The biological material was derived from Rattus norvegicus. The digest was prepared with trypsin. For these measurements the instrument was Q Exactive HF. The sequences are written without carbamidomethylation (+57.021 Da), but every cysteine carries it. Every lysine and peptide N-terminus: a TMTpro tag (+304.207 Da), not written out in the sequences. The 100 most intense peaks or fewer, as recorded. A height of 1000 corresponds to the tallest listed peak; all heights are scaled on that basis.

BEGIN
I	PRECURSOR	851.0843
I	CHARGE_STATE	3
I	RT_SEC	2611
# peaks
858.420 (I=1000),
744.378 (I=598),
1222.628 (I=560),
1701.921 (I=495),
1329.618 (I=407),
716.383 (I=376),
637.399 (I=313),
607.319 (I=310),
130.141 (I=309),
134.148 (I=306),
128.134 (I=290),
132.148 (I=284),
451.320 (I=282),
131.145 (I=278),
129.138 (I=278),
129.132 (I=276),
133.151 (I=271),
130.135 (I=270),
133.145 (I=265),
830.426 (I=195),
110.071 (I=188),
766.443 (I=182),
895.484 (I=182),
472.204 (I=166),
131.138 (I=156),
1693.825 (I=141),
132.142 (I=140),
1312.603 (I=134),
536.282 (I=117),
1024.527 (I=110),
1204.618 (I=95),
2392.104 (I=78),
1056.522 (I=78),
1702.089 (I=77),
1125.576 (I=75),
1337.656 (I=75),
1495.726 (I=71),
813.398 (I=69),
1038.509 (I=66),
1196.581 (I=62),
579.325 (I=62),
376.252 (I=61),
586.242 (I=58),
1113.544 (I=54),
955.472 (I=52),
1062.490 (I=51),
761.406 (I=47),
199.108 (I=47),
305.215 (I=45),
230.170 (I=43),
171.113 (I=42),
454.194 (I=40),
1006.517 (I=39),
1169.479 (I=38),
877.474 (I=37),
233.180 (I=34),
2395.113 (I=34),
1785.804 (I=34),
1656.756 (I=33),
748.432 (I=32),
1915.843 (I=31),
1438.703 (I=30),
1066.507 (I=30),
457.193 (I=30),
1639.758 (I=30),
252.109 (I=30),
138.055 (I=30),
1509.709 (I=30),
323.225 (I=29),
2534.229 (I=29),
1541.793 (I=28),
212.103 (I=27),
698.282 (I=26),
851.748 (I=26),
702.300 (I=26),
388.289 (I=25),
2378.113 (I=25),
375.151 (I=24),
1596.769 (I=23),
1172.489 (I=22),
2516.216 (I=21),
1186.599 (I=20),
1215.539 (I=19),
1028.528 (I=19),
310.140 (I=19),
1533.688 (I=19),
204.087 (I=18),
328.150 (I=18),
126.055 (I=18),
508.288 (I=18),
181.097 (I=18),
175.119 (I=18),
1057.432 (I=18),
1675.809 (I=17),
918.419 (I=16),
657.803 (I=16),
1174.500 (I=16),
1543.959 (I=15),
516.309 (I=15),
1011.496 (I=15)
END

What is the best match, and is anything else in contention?
ACAHNPTGTDPTEEEWK (confident)

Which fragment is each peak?
110.071,imm(H)
128.134,reporter ion
129.132,reporter ion
129.138,reporter ion
130.135,reporter ion
130.141,reporter ion
131.138,reporter ion
131.145,reporter ion
132.142,reporter ion
132.148,reporter ion
133.145,reporter ion
133.151,reporter ion
134.148,reporter ion
171.113,int. PT-CO
181.097,int. PT-H2O
199.108,int. PT
212.103,int. NP
252.109,int. HN
305.215,cleaved tag
310.140,int. PTE-H2O
328.150,int. PTE
375.151,int. TGTD
376.252,b1
451.320,y1
457.193,int. PTEE
472.204,int. PTGTD
508.288,a2
536.282,b2
579.325,a3
607.319,b3
637.399,y2
716.383,a4
744.378,b4
748.432,y3-H2O
766.443,y3
830.426,a5
858.420,b5
877.474,y4-H2O
895.484,y4
955.472,b6
1006.517,y5-H2O
1024.527,y5
1028.528,a7
1038.509,b7-H2O
1056.522,b7
1113.544,b8
1125.576,y6
1196.581,b9-H2O
1204.618,y7-H2O
1222.628,y7
1312.603,b10-NH3
1329.618,b10
1337.656,y8
1438.703,y9
1495.726,y10
1509.709,b12-H2O
1596.769,y11
1656.756,b13
1675.809,y12-H2O
1693.825,y12
1785.804,b14

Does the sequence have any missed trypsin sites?
None were missed.

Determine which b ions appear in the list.
b1, b2, b3, b4, b5, b6, b7, b8, b10, b13 and b14.